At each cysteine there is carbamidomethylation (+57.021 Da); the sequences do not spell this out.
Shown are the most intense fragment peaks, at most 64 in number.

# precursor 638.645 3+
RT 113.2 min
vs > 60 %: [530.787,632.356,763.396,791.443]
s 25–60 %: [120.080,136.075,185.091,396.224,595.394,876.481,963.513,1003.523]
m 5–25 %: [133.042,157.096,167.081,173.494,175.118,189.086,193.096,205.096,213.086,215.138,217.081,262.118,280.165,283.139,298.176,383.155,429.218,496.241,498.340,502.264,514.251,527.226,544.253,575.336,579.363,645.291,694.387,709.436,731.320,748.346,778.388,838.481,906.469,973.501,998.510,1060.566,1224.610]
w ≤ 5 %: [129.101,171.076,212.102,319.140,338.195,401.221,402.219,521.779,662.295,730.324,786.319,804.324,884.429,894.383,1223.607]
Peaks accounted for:
175.118  y1
579.363  y4
694.387  y5
791.443  y6
396.224  y6(2+)
906.469  y7
1003.523  y8
502.264  y8(2+)
1223.607  y10
778.388  y13(2+)
205.096  b2
262.118  b3
544.253  b6
748.346  b8
527.226  b6-17
730.324  b8-18
731.320  b8-17
894.383  b9-17
212.102  internal GGP
283.139  internal PAN
319.140  internal NFG
120.080  imm(F)
136.075  imm(Y)
1224.610  y10 M+1
Suggested sequence: FGGPANFGYPDPDYLKR
How sure: 99%
Modifications: none
Chemical formula: C90H124N22O25
Monoisotopic mass: 1912.9108 Da
Backbone bonds with an ion: 12 of 16
Taxon: Mus musculus
Neutral mass: 1912.913 Da
Likely interfering peptide: TDPSIMGGMIVR (2+), giving b2 217.081, b5 514.251, y5 575.336, y6 632.356, b6 645.291, y7 763.396, y8 876.481, y9 963.513, y10 1060.566

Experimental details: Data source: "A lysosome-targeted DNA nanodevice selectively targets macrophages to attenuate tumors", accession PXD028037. The sample comes from Mus musculus. The protease used was trypsin. Spectra from Orbitrap Fusion Lumos, fragmentation method HCD.